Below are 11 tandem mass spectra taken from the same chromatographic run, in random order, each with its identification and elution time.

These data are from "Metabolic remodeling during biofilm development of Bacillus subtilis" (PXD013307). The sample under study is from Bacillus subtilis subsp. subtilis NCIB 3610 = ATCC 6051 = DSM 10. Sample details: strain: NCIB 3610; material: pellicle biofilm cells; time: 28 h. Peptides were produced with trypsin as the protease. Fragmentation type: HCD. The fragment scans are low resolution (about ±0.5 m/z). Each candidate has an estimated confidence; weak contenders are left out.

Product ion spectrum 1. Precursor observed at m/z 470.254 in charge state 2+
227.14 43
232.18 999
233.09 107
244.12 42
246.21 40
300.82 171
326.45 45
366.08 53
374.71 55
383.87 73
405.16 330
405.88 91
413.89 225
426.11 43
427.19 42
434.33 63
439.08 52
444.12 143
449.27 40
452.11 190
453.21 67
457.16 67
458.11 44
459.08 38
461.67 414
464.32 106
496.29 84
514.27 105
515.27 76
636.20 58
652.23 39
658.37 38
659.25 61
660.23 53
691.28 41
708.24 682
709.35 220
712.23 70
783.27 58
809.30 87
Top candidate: LPERPDGR [confident]
Peak identities:
232.18 y2
300.82 y5^2
413.89 y7^2
426.11 y4-H2O
444.12 y4
461.67 precursor-H2O^2
496.29 b4
691.28 b6-NH3
708.24 b6
709.35 b6 isotope
712.23 y6-NH3
809.30 y7-NH3
Elution time: 17.5 minutes

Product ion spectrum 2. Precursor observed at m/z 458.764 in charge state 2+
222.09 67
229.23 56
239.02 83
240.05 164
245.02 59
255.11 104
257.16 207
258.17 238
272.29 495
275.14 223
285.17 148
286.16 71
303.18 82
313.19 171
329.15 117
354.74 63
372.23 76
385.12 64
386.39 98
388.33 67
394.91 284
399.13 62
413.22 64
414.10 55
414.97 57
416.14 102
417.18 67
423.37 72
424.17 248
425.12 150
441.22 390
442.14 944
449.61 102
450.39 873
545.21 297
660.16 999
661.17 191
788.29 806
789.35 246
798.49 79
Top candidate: KKDEIQR [confident]
Peak identities:
229.23 a2
239.02 b2-H2O
240.05 b2-NH3
257.16 b2
285.17 y2-H2O
303.18 y2
372.23 b3
394.91 y6^2
399.13 y3-NH3
416.14 y3
449.61 precursor-H2O^2
545.21 y4
660.16 y5
661.17 y5 isotope
788.29 y6
789.35 y6 isotope
Elution time: 14.4 minutes

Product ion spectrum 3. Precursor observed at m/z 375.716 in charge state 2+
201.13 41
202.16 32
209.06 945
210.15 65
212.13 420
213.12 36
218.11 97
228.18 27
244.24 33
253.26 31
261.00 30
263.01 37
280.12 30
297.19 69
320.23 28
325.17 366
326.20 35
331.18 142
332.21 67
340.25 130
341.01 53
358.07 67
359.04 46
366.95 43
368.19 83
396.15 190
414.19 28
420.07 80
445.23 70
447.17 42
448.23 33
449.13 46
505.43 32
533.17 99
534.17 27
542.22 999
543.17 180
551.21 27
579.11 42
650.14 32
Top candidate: AHPNIAK [confident]
Peak identities:
201.13 y2-NH3
209.06 b2
218.11 y2
331.18 y3
340.25 y6^2
420.07 b4
445.23 y4
533.17 b5
534.17 b5 isotope
542.22 y5
543.17 y5 isotope
Elution time: 16.0 minutes

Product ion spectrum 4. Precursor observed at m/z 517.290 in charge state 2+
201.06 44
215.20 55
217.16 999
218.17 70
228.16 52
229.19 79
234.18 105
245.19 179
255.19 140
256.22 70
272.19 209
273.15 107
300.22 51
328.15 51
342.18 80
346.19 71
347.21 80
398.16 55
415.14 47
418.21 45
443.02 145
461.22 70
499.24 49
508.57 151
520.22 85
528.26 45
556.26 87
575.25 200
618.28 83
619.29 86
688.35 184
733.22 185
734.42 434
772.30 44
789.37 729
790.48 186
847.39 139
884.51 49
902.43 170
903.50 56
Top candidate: MLTLNNISK [confident]
Peak identities:
217.16 a2
234.18 y2
245.19 b2
328.15 b3-H2O
346.19 b3
347.21 y3
461.22 y4
508.57 precursor-H2O^2
556.26 b5-NH3
575.25 y5
688.35 y6
789.37 y7
790.48 y7 isotope
884.51 y8-H2O
902.43 y8
903.50 y8 isotope
Elution time: 35.5 minutes

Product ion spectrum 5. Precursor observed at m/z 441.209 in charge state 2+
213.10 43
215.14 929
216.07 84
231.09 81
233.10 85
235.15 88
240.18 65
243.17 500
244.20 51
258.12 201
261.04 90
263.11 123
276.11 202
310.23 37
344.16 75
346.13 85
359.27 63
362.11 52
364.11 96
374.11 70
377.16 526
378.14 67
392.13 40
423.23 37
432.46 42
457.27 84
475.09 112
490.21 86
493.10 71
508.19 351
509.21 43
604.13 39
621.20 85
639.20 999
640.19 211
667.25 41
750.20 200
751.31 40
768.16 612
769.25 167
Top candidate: LEMMTEK [confident]
Peak identities:
215.14 a2
243.17 b2
258.12 y2-H2O
276.11 y2
346.13 a3
374.11 b3
377.16 y3
378.14 y3 isotope
490.21 y4-H2O
508.19 y4
509.21 y4 isotope
621.20 y5-H2O
639.20 y5
640.19 y5 isotope
750.20 y6-H2O
768.16 y6
769.25 y6 isotope
Elution time: 25.2 minutes

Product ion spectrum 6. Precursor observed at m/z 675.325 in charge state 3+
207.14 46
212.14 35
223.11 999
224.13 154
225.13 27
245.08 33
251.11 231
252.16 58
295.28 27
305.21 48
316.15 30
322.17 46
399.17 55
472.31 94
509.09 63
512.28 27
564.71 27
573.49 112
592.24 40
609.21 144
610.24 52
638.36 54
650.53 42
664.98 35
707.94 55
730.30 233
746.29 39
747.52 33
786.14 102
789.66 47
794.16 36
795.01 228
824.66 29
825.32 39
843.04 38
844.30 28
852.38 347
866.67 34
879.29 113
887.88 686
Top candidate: SYADELAEERNHPLSHR [confident]
Peak identities:
223.11 a2
251.11 b2
322.17 b3
399.17 y3
512.28 y4
573.49 y9^2
609.21 y5
610.24 y5 isotope
730.30 y12^2
746.29 y6
852.38 y14^2
879.29 b8
887.88 y15^2
Elution time: 25.7 minutes

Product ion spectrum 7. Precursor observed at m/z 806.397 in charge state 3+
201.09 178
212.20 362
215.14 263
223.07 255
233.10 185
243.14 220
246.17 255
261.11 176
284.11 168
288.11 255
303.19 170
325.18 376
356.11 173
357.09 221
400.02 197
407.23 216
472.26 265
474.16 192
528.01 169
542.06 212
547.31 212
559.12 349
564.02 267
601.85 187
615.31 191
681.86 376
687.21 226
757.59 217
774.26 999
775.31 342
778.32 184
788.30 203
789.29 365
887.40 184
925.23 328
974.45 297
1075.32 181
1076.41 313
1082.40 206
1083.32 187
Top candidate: ISEWHSGVADFITSISQSPEAR [confident]
Peak identities:
201.09 b2
246.17 y2
357.09 y3-H2O
472.26 y4
559.12 y5
615.31 b11^2
687.21 y6
774.26 y7
775.31 y7 isotope
887.40 y8
974.45 y9
1075.32 y10
1082.40 b10
Elution time: 52.1 minutes

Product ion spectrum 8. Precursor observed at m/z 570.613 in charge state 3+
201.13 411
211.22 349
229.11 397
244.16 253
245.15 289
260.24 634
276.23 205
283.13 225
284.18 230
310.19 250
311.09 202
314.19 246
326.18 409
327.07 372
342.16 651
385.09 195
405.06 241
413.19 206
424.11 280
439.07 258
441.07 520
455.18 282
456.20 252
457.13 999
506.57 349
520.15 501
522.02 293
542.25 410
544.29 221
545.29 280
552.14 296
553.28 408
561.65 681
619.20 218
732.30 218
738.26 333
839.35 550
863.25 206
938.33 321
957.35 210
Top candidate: ALEVISSFDEVDETR [confident]
Peak identities:
276.23 y2
310.19 y5^2
314.19 b3
405.06 y3
413.19 b4
520.15 y4
619.20 y5
863.25 y7
Elution time: 46.4 minutes

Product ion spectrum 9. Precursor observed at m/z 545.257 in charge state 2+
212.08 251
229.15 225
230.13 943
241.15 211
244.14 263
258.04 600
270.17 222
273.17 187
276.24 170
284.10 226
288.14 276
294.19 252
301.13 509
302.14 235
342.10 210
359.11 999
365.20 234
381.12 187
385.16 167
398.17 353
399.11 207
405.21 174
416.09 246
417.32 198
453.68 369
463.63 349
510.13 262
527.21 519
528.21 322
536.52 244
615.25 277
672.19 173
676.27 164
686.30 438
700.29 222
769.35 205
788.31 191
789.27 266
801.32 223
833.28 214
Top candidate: AGGAM[Oxidation]ASYAFK [confident]
Peak identities:
229.15 a4
294.19 y2
365.20 y3
510.13 y4-H2O or y10^2
615.25 y5
686.30 y6
833.28 y7
Elution time: 24.6 minutes

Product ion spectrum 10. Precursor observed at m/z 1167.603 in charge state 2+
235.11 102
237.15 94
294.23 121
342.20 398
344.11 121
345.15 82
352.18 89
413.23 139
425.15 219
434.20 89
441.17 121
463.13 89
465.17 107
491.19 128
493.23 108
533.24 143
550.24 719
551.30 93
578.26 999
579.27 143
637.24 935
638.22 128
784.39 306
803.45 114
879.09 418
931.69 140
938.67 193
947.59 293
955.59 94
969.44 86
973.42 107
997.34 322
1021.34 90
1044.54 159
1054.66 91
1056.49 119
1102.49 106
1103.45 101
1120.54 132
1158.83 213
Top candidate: LLDVHPQGAISFSGKFPDMFK [confident]
Peak identities:
294.23 y2
342.20 b3
413.23 a4
425.15 y3
441.17 b4
550.24 a5
578.26 b5
579.27 b5 isotope
637.24 y5
638.22 y5 isotope
784.39 y6
803.45 b7
879.09 y16^2
947.59 y17^2
955.59 b18^2
969.44 y8
997.34 y18^2
1044.54 b10
1054.66 y19^2
1056.49 y9
1158.83 precursor-H2O^2
Elution time: 51.3 minutes

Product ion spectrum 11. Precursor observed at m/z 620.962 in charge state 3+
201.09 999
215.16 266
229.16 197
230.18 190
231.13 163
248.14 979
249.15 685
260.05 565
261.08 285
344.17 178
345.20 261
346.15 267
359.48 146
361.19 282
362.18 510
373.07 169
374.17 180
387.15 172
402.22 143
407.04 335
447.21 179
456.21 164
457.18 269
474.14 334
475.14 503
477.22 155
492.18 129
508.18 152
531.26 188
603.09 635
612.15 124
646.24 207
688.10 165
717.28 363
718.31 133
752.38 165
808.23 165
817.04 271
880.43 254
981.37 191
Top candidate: DIEEHQQTYADEVRK [confident]
Peak identities:
201.09 a2
229.16 b2
359.48 y6^2
402.22 y3
531.26 y4
646.24 y5
688.10 y11^2
717.28 y6
718.31 y6 isotope
752.38 y12^2 or b6
817.04 y13^2
880.43 y7 or b7
981.37 b8 or y8
Elution time: 21.1 minutes